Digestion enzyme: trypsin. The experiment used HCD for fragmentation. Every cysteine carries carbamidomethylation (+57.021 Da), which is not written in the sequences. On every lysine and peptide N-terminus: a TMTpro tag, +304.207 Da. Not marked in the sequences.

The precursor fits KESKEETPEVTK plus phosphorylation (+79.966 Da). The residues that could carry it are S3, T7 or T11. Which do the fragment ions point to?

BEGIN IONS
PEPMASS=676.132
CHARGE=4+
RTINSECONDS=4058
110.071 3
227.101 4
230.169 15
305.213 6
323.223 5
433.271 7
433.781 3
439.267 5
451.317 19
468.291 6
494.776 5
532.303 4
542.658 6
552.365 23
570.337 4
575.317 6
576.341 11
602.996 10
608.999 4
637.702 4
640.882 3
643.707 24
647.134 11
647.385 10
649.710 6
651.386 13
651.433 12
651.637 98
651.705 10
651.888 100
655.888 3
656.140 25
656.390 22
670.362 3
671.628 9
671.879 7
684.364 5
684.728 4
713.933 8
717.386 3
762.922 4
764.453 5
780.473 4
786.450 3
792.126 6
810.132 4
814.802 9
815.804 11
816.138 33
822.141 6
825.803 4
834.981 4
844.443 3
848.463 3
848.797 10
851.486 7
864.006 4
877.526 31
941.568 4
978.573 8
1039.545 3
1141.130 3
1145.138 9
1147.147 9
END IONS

Site: S3. Peptide: KES(ph)KEETPEVTK. The site that agrees with b5^3+ at 532.303, b6^3+ at 575.317 and y6 at 978.573 is S3 and not T7. The modification must be on S3, not on T11, to fit y2 at 552.365, y3 at 651.433 and y5 at 877.526.

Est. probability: 0.98
Explained peaks: y1 (451.317); y2 (552.365); y3 (651.433); y4 (780.473); y5 (877.526); y5^2+ (439.267); y6 (978.573); y9^2+ (834.981); b2^2+ (433.781); b5^3+ (532.303); b6^3+ (575.317); b7^3+ (608.999); b9^3+ (684.364); b10^3+ (717.386); b3-H3PO4^2+ (468.291); b7-H3PO4^2+ (864.006); parent-H3PO4^4+ (651.637); parent-H2O^4+ (671.628); parent-NH3^4+ (671.879); intact tag (305.213); parent-H3PO4^4+ iso1 (651.888)